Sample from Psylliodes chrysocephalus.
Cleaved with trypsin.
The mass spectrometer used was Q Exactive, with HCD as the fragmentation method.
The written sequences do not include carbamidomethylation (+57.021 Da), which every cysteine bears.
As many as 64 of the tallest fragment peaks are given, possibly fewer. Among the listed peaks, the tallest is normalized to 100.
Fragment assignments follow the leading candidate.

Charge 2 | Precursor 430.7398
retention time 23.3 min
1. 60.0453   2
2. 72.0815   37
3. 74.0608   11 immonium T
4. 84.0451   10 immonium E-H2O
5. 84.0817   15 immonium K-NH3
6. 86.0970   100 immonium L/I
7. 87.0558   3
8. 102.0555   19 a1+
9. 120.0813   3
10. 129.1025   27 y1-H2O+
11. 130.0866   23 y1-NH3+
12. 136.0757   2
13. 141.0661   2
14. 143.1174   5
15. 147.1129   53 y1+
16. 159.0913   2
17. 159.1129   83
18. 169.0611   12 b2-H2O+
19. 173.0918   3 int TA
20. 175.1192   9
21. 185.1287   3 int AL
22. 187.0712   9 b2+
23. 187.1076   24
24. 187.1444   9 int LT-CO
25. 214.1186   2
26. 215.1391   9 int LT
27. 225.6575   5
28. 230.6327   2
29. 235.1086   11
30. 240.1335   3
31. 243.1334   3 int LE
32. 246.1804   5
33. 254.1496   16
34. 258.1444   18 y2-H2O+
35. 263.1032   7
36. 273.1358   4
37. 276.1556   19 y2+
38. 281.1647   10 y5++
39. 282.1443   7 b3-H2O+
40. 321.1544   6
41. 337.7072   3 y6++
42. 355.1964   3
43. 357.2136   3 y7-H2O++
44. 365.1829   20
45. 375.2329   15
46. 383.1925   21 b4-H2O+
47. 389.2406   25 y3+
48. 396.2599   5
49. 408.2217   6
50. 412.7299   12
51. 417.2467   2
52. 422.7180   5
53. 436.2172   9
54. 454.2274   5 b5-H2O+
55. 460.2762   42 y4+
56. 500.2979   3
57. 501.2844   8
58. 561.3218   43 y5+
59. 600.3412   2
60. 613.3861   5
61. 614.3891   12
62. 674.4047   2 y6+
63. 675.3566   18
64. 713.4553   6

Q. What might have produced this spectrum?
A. EGLTALEK 99%

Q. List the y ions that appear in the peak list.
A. y1, y2, y3, y4, y5 and y6.